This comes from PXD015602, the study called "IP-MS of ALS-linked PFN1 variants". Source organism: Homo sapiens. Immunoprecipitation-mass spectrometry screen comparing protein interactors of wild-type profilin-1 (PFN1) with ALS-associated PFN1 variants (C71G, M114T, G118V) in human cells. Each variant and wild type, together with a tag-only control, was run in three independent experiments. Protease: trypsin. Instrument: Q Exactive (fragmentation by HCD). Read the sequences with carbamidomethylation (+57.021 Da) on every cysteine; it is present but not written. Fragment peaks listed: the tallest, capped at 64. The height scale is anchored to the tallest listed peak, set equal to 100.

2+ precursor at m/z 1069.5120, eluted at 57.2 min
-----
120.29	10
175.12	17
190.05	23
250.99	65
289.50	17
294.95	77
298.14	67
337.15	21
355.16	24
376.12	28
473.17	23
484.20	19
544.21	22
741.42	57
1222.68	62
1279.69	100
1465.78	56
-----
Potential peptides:
  [+42.0106]-M[+15.9949]EGPAEWGPEAALGPEAVLR (fairly confident)
Monoisotopic mass: 2137.0150 Da | Explained intensity: 70% | Backbone bonds with an ion: 9 of 19 | From protein: Ankyrin repeat domain-containing protein SOWAHC (SOWAHC, Q53LP3) | Protein positions: 1-20 | Species: Homo sapiens | Measured neutral mass: 2137.009 Da | Residues the ladder does not order: E2-G3, P9-L13, G14-L19
Peak assignments:
175.12 y1
190.05 b1
298.14 internal PAE
355.16 internal EGPA
376.12 b3
473.17 b4
544.21 b5
741.42 y7
1222.68 y12
1279.69 y13
1465.78 y14